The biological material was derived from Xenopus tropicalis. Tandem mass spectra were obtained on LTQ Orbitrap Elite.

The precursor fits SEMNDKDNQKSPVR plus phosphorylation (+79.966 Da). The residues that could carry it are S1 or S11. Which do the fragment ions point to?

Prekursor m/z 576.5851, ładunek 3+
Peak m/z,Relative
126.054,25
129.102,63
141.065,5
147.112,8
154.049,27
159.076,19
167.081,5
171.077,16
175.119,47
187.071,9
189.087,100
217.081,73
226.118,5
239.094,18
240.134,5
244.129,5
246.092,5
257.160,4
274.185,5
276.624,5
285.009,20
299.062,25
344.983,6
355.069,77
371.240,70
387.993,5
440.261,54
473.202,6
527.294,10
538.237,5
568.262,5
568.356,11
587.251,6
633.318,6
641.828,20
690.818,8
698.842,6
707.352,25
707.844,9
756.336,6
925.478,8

The signal assigned to b2 at 217.081, y11++ at 690.818 and y12++ at 756.336 is compatible with S11 and not with S1. S11 is the site: SEMNDKDNQKS[Phospho]PVR.

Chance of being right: 99%
Assigned peaks:
- a2, 189.087
- b2, 217.081
- y3, 371.240
- y4-H3PO4, 440.261
- y1, 175.119
- y12-H3PO4++, 707.352
- y11-H3PO4++, 641.828
- y5-H3PO4, 568.356
- y9-H3PO4++, 527.294
- y12-H3PO4++ isotope, 707.844
- y8-H3PO4, 925.478
- y11++, 690.818
- y12++, 756.336
- NDKD internal, 473.202
- MN internal, 246.092
- DK internal, 244.129
- y2, 274.185
- y4, 538.237
- y2-NH3, 257.160